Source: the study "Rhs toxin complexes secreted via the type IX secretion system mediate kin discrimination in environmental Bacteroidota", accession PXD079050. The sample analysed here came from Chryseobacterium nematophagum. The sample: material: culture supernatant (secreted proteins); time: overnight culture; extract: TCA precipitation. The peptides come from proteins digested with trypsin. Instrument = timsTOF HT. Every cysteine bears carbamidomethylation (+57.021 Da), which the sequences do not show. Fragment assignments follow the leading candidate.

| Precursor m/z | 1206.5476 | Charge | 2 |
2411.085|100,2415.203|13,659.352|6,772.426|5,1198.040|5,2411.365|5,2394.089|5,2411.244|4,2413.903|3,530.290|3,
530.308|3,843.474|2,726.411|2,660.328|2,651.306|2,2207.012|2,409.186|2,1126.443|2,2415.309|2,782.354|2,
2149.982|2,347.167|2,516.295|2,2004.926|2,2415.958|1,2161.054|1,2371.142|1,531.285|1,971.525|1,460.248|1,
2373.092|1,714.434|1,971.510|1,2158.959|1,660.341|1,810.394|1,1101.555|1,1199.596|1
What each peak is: y5 (530.308); y6 +E (659.352); y7 +I (772.426); y8 +A (843.474); y9 +Q (971.525); y19 (2149.982); y20 +G (2207.012); b4 (409.186); b6 +IE (651.306); b7 +M (782.354); b10 +NDD (1126.443); parent (2411.085)
Top candidate: GFGFIEMNDDEGQQAIEALNGR as its M+1 isotope
ID confidence: weak, 45%
Not ruled out: GFGFIEMNDDEGQ[+0.9840]QAIEALNGR, very weak, 25%; GFGFIEMNDDEGQQAIEALN[+0.9840]GR, very weak, 15%
Taxon: Chryseobacterium nematophagum